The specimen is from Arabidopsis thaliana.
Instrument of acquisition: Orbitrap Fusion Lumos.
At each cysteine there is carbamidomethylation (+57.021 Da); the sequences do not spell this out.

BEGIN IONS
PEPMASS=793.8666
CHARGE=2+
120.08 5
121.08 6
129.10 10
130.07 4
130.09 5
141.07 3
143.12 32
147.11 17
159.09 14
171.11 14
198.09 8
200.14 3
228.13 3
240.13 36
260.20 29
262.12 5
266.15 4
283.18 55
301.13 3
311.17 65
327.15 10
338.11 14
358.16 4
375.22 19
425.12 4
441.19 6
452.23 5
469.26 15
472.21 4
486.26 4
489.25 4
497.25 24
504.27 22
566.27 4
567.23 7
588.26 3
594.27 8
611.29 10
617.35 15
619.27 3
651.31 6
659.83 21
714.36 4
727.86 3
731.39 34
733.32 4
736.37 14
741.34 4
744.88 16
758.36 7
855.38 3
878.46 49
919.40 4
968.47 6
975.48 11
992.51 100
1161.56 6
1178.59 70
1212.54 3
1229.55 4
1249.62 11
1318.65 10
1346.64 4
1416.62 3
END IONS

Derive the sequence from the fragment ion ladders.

Taking the precursor at m/z 793.8666 with its charge of 2+, we get a neutral mass of 1585.719 Da.

In the y series, reading runs from the C-terminus and begins at water plus a proton (19.018):
y1 147.11: +128.09 = K
y2 260.20: +113.09 = L/I
y3 375.22: +115.02 = D
y4 504.27: +129.05 = E
y5 617.35: +113.08 = L/I
y6 731.39: +114.04 = N
y7 878.46: +147.07 = F
y8 992.51: +114.05 = N
y9 1178.59: +186.08 = W
y10 1249.62: +71.03 = A
y11 1416.62: +167.00 = S(+79.97)
Last y -> MH+ (whole peptide): 170.11 = maybe A + V, or G + L/I; order not shown

We read the b series from the N-terminus, starting from a proton (1.007):
b2 171.11: +170.10 = maybe A + V, or G + L/I; order not shown
b3 338.11: +167.00 = S(+79.97)

Result: <170.10>S[+79.9663]AWNFNLEDLK, incomplete where a mass is shown. L stands for leucine or isoleucine, which have the same mass.

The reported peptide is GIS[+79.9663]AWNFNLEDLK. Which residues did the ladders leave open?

170.10 Da is GI, whose residues add up to 170.106.
Peptide mass: 1585.718 Da (calculated).

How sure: confident
Peak identities:
m/z 147.11: y1
m/z 260.20: y2
m/z 375.22: y3
m/z 504.27: y4
m/z 617.35: y5
m/z 731.39: y6
m/z 878.46: y7
m/z 992.51: y8
m/z 1178.59: y9
m/z 1249.62: y10
m/z 1416.62: y11
m/z 171.11: b2
m/z 338.11: b3
m/z 129.10: y1-H2O
m/z 130.09: y1-NH3
m/z 486.26: y4-H2O
m/z 714.36: y6-NH3
m/z 975.48: y8-NH3
m/z 1161.56: y9-NH3
m/z 1318.65: y11-H3PO4
m/z 659.83: y11-H3PO4(2+)
m/z 240.13: b3-H3PO4
m/z 311.17: b4-H3PO4
m/z 497.25: b5-H3PO4
m/z 611.29: b6-H3PO4
m/z 758.36: b7-H3PO4
m/z 1229.55: b11-H3PO4
m/z 143.12: a2
m/z 744.88: prec-H3PO4(2+)
m/z 200.14: NL-CO internal
m/z 228.13: NL internal
m/z 262.12: NF internal
m/z 301.13: WN internal
m/z 358.16: LED internal
m/z 425.12: S[+79.9663]AW internal
m/z 472.21: NLED internal
m/z 489.25: NFNL internal
m/z 120.08: imm. F
m/z 159.09: imm. W